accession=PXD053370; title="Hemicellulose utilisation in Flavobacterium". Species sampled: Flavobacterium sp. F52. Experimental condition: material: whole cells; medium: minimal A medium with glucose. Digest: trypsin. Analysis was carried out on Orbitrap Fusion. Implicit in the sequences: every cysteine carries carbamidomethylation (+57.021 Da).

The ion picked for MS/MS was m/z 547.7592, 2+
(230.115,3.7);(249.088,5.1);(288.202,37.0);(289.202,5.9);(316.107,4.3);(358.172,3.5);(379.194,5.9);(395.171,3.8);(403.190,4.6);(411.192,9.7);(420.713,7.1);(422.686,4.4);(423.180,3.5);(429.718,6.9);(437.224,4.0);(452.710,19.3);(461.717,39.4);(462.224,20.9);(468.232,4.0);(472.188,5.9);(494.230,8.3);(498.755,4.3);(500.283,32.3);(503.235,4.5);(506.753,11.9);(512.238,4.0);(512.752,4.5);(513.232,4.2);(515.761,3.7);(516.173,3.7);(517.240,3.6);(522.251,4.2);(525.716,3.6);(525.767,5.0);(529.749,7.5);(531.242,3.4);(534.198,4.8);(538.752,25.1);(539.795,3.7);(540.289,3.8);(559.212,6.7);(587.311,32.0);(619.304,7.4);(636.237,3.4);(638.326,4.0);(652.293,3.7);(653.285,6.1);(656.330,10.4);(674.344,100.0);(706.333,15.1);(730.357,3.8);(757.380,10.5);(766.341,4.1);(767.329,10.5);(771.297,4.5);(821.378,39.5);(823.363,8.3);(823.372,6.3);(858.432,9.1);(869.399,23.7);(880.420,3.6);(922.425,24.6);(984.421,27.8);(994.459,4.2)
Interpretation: ATTM(+15.99)SSPDIR, 0.99
Modified residues: oxidation on M4 | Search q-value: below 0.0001 | Measured neutral mass: 1093.504 Da | Order not shown by the fragments: P7-D8, I9-R10
Peak identities:
  249.088 int. TM(+15.99)
  288.202 y2
  379.194 y7-CH4SO^2
  411.192 y7^2
  429.718 y8-CH4SO^2
  452.710 y8-H2O^2
  461.717 y8^2
  500.283 y4
  503.235 y9-H2O^2
  512.238 y9^2
  515.761 prec-CH4SO^2
  531.242 b6-CH4SO
  538.752 prec-H2O^2
  587.311 y5
  656.330 y6-H2O
  674.344 y6
  757.380 y7-CH4SO
  821.378 y7
  858.432 y8-CH4SO
  922.425 y8